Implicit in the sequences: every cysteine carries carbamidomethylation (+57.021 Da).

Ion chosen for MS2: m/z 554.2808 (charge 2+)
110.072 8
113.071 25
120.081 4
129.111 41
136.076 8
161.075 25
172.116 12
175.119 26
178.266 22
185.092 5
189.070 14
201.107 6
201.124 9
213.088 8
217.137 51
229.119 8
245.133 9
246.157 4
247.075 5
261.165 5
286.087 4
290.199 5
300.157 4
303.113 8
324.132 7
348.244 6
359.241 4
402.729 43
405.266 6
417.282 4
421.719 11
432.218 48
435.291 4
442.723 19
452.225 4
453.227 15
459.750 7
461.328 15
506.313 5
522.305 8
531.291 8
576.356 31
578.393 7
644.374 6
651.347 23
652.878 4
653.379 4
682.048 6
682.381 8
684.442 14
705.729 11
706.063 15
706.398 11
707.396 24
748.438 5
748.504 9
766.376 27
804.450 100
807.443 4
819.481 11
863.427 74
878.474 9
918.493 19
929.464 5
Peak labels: 175.119 = y1, 246.157 = y2, 359.241 = y3, 522.305 = y4, 651.347 = y5, 766.376 = y6, 863.427 = y7, 432.218 = y7^2, 245.133 = b2, 217.137 = a2, 136.076 = imm(Y)
Best hit: MIPDEYLAR (secure)
Modifications: none
Chemical formula: C49H78N12O15S
Theoretical neutral mass: 1106.5430 Da
Explained intensity: 29%
Bond coverage: 7 of 8
Cleavage: one end was not made by the enzyme
Residues the ladder does not order: M1-I2

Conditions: The sample comes from Rhizobium etli CFN 42. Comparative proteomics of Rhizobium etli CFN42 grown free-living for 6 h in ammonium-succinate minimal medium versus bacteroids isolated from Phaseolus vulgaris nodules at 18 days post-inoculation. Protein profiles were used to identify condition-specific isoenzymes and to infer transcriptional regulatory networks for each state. The sample: strain: CFN42; material: free-living cells; setting: free-living culture; time: 6 h growth; medium: minimal medium with ammonium chloride and succinate. The peptides come from proteins digested with trypsin. The peptide ions were fragmented by HCD; the mass spectrometer was LTQ.